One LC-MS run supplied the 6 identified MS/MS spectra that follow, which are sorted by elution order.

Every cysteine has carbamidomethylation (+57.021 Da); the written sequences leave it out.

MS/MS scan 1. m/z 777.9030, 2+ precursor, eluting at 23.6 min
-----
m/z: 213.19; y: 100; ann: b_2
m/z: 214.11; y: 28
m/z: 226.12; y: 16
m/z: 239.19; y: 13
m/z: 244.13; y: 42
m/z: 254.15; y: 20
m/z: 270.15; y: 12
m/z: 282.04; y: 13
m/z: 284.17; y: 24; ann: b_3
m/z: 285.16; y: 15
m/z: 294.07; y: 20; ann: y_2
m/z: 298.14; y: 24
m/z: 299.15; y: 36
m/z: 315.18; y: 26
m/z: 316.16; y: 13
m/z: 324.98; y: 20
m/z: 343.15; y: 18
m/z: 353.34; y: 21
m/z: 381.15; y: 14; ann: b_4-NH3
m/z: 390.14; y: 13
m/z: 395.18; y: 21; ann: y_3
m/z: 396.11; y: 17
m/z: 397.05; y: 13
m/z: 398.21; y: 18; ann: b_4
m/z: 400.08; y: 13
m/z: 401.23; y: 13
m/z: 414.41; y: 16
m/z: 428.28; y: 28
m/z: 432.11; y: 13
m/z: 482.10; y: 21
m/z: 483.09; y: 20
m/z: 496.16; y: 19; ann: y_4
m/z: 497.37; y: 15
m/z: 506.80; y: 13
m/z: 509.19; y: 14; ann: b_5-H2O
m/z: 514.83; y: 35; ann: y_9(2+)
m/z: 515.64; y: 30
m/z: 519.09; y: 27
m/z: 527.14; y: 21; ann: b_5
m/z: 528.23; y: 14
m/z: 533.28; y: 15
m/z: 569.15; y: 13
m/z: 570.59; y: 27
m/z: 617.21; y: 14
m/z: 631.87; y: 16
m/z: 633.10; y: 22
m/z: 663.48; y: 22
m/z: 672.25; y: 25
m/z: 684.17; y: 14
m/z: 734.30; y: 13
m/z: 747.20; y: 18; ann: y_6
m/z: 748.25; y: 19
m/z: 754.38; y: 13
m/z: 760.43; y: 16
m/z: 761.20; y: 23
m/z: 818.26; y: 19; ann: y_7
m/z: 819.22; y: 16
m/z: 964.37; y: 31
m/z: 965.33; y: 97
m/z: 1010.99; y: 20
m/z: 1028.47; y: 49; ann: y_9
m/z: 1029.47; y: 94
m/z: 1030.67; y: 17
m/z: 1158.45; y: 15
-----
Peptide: VLANEPLANHTTM[Oxidation]K
Certainty: 99%
Calculated monoisotopic mass: 1553.7872 Da | Precursor mass error: +2.7 ppm | Bond coverage: 9 of 13 | Protein: UDP-N-acetylenolpyruvoylglucosamine reductase (murB, P18579) | Order taken from the database: V1-L2, P6-L7, N9-H10, M13-K14

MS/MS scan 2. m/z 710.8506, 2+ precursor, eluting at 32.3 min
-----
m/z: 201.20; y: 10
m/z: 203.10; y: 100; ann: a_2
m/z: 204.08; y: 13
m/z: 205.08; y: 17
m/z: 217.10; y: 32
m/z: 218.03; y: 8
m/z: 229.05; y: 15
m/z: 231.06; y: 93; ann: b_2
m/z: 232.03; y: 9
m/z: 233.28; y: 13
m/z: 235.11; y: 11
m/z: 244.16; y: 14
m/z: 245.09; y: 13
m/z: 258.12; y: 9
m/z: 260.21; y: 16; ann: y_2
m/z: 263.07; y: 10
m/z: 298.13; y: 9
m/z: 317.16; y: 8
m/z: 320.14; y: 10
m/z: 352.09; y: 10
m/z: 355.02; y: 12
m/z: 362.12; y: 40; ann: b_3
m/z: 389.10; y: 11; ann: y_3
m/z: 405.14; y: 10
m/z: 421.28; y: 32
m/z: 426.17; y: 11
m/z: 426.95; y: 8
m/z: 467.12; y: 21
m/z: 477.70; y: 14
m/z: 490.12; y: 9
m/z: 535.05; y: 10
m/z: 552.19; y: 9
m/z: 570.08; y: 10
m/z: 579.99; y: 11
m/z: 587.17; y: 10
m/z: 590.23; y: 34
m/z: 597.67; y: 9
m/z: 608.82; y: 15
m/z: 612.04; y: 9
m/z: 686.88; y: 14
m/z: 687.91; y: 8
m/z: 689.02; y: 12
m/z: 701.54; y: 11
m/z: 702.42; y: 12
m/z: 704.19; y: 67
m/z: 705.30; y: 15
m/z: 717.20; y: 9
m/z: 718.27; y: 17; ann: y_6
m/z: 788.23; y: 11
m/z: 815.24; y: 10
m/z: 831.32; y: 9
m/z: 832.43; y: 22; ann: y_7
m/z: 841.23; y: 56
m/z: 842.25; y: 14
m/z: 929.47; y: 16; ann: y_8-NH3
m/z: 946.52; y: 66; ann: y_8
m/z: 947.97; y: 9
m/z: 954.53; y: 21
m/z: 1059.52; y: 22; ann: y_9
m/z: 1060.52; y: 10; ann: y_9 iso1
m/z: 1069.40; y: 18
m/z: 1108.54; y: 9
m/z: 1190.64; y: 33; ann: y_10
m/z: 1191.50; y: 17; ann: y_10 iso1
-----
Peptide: MVMINNNNTELK
Certainty: 99%
Calculated monoisotopic mass: 1419.6850 Da | Precursor mass error: +1.1 ppm | Bond coverage: 7 of 11 | Protein: Oligopeptide-binding protein OppA (oppA, P24141) | Order taken from the database: M1-V2, N7-T9, L11-K12

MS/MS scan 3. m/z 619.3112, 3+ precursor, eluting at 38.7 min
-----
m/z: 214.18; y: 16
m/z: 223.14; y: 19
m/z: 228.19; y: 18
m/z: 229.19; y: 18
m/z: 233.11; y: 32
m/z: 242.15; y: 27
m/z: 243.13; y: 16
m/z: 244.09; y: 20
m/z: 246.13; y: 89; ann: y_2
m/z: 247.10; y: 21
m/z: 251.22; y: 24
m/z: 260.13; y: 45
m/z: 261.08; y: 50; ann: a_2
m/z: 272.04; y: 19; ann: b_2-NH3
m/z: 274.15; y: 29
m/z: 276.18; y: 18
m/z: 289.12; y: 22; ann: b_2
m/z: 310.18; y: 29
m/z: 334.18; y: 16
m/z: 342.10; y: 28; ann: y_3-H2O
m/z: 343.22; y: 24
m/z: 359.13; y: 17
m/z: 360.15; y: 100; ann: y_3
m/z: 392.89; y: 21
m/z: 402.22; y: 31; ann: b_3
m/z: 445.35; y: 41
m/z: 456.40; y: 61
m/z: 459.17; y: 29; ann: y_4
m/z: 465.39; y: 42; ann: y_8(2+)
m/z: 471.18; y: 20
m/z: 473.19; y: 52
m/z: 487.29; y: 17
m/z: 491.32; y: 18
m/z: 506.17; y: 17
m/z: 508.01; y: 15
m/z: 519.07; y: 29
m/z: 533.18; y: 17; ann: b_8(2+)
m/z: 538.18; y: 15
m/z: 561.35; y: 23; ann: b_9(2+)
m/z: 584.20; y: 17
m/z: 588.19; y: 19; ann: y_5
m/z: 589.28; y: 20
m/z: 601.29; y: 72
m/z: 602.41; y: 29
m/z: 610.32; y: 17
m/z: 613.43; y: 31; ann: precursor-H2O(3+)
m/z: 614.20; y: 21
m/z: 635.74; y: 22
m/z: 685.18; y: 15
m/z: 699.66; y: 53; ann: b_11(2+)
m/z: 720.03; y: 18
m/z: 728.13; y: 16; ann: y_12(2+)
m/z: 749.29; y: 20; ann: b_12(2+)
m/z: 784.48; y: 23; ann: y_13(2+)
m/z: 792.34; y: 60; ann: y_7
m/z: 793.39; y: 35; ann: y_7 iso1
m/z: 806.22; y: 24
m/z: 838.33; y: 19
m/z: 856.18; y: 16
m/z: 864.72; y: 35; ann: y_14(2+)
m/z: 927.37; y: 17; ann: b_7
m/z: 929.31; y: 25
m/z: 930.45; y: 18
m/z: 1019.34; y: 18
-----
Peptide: KCIQFSYHGFEVNVK
Certainty: 99%
Calculated monoisotopic mass: 1854.9087 Da | Precursor mass error: +1.7 ppm | Bond coverage: 10 of 14 | Protein: 3-oxo-glucose-6-phosphate:glutamate aminotransferase (ntdA, O07566) | Order taken from the database: Q4-Y7, V14-K15

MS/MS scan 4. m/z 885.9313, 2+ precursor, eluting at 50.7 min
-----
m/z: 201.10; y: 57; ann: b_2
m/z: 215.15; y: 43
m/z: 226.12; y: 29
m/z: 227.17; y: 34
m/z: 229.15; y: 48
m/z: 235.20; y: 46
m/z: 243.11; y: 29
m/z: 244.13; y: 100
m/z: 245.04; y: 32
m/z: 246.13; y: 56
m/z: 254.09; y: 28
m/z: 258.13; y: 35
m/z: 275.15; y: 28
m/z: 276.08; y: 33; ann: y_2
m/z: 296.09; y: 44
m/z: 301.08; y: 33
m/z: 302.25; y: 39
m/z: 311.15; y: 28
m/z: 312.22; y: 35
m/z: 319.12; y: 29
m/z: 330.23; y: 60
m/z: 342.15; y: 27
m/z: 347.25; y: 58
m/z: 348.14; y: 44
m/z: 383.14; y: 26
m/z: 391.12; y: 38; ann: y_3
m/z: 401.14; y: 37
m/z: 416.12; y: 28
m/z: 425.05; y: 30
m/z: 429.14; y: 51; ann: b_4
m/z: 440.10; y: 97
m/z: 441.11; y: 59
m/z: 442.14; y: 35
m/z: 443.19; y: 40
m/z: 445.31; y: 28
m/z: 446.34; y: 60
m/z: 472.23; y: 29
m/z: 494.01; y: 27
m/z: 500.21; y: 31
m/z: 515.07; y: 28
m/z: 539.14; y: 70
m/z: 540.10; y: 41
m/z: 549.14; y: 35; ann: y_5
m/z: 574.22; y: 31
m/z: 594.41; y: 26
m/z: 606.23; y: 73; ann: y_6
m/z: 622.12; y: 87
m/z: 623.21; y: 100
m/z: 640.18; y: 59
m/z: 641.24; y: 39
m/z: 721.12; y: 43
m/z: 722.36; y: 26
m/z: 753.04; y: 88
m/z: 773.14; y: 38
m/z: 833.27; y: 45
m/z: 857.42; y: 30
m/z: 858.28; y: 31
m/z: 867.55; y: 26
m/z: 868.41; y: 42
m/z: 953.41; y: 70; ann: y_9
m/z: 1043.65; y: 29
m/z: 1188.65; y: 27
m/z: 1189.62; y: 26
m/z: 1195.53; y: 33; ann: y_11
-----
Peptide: VTLDFNQSIFGSADEK
Certainty: 99%
Calculated monoisotopic mass: 1769.8472 Da | Precursor mass error: +0.5 ppm | Bond coverage: 8 of 15 | Protein: Spore germination protein GerM (gerM, P39072) | Order taken from the database: V1-T2, L3-D4, N6-Q7, S8-F10, S12-A13, E15-K16

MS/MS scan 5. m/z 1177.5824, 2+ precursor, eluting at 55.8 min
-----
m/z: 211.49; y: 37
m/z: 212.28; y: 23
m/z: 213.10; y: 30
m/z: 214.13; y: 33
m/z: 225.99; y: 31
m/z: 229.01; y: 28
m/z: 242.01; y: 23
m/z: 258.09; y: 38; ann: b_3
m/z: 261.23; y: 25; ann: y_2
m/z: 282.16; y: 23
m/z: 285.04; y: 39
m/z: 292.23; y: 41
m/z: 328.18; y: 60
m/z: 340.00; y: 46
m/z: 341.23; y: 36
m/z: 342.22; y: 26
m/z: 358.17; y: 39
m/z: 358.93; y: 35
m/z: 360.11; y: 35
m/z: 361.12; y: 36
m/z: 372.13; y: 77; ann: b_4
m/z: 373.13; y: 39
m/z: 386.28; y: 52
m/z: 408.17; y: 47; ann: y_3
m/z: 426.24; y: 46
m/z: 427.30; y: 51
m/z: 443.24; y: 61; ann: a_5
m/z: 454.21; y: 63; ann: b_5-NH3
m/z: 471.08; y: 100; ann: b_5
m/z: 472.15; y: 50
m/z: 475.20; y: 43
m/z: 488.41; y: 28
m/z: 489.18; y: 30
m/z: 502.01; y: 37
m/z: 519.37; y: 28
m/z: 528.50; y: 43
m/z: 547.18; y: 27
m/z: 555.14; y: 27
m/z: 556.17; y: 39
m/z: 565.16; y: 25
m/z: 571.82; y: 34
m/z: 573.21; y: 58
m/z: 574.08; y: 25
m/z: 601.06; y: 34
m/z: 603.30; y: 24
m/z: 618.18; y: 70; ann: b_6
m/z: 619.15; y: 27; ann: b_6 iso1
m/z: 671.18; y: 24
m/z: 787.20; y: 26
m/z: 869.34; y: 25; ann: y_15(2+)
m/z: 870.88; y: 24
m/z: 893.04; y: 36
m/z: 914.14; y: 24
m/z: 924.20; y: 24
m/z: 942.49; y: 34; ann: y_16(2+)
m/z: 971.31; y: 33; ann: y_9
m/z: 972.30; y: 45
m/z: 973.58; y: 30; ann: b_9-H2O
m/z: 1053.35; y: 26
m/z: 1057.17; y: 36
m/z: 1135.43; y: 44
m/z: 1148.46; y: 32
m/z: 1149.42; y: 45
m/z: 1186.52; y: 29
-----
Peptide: SGLNVFPIYQTYGGATNYFNK
Certainty: 90%
Calculated monoisotopic mass: 2353.1379 Da | Precursor mass error: +5.2 ppm | Bond coverage: 7 of 20 | Protein: Uncharacterized protein FadG (fadG, O34320) | Order taken from the database: S1-L3, P7-Y12, G13-Y18, N20-K21

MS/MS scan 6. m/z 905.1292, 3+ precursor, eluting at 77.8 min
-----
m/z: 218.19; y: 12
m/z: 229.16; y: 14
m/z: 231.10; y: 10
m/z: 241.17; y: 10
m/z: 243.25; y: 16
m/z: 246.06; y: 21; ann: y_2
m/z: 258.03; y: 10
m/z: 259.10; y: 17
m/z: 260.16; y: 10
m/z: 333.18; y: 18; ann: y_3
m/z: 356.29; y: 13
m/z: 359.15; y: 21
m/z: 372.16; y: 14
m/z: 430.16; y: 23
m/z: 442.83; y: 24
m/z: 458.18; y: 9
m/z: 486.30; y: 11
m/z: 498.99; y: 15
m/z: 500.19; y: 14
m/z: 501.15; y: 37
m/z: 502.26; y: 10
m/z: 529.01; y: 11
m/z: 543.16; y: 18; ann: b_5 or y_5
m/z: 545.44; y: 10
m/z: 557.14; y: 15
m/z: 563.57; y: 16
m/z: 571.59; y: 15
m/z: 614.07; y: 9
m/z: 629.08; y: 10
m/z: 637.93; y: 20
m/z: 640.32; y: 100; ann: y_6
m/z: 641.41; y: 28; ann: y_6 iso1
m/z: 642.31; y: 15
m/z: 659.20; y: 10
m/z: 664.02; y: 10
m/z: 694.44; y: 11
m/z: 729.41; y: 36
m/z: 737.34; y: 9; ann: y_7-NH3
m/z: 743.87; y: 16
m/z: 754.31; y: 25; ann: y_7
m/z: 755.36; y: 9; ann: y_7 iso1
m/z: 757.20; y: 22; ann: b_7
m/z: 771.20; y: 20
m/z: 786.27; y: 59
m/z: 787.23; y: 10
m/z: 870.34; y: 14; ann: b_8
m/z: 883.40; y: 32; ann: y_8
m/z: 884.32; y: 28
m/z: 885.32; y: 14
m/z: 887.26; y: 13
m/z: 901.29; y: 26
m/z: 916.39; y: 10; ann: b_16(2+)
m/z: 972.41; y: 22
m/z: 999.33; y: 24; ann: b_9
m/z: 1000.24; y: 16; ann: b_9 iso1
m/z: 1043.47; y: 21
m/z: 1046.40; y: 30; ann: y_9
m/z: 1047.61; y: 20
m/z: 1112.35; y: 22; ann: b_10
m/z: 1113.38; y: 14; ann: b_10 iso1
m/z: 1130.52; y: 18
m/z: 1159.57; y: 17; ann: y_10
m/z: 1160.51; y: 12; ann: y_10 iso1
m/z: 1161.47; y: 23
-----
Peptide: IDPCGDVLELLEEALYENPPLSVK
Certainty: 99%
Calculated monoisotopic mass: 2712.3568 Da | Precursor mass error: +3.3 ppm | Bond coverage: 11 of 23 | Protein: DNA mismatch repair protein MutS (mutS, P49849) | Order taken from the database: I1-V7, L11-A14, P19-L21, V23-K24

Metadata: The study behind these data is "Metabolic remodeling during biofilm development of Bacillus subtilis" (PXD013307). Sample: Bacillus subtilis subsp. subtilis NCIB 3610 = ATCC 6051 = DSM 10. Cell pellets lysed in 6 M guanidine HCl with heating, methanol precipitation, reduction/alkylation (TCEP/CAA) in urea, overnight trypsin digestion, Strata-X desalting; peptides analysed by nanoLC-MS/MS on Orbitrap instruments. The proteins were cleaved with trypsin. The technique used to fragment the peptides was HCD. Low-resolution MS/MS; allow 0.5 m/z on fragment masses.